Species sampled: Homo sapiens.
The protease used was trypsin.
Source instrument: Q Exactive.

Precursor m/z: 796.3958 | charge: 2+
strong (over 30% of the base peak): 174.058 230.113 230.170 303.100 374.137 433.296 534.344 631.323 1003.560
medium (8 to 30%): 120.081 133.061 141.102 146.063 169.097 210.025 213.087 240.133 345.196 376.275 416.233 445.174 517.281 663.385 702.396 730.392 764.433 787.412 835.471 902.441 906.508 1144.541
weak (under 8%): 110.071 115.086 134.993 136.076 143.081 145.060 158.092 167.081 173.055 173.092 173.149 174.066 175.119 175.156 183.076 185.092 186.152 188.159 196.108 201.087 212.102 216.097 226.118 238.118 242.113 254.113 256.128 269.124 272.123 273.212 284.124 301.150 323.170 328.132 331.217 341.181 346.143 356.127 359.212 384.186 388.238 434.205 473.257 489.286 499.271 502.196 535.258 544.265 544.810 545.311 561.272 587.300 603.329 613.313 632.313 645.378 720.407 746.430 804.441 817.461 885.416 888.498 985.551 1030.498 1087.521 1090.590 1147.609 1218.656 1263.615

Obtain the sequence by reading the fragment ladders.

Precursor: m/z 796.3958; charge: 2+; neutral mass: 1590.777 Da.

y series, C-terminal end first, starting from the mass of water plus a proton (19.018):
y1 376.275: +357.257 = K(+229.16)
y2 433.296: +57.021 = G
y3 534.344: +101.048 = T
y4 663.385: +129.041 = E
y5 764.433: +101.048 = T
y6 835.471: +71.038 = A
y7 906.508: +71.037 = A
y8 1003.560: +97.052 = P
y9 1090.590: +87.030 = S
y10 1147.609: +57.019 = G
y11 1218.656: +71.047 = A
Whole peptide (MH+) minus the last y ion: 373.13 = residues left unassigned

b ladder, starting at 1.007 for a proton, read from the N-terminus:
b1 174.058: +173.051 = M with the terminal +42.01
b2 303.100: +129.042 = E
b3 374.137: +71.037 = A
b4 445.174: +71.037 = A
b5 502.196: +57.022 = G

It matches [Acetyl]-MEAAGSPAATETGK[TMT6plex], which is 1590.776 Da by calculation.

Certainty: 99%
Fragment assignments: 303.100 [b2]; 374.137 [b3]; 174.058 [b1]; 230.170 [cleaved tag]; 534.344 [y3]; 1003.560 [y8]; 433.296 [y2]; 146.063 [a1]; 764.433 [y5]; 663.385 [y4]; 169.097 [int. PA]; 376.275 [y1]; 835.471 [y6]; 445.174 [b4]; 141.102 [int. PA-CO]; 240.133 [int. PAA]; 906.508 [y7]; 173.092 [int. AT]; 356.127 [b3-H2O]; 143.081 [int. AA]; 1147.609 [y10]; 201.087 [int. EA]; 817.461 [y6-H2O]; 256.128 [int. SPA]; 645.378 [y4-H2O]; 216.097 [int. AGS]; 167.081 [int. SP-H2O]; 185.092 [int. SP]; 254.113 [int. EAA-H2O]; 145.060 [int. GS]; 985.551 [y8-H2O]; 238.118 [int. SPA-H2O]; 115.086 [int. AA-CO]; 341.181 [int. PAAT]; 272.123 [int. EAA]; 346.143 [a3]; 888.498 [y7-H2O]; 746.430 [y5-H2O]; 1090.590 [y9]; 502.196 [b5]; 242.113 [int. GSP]; 1218.656 [y11]; 183.076 [int. EA-H2O]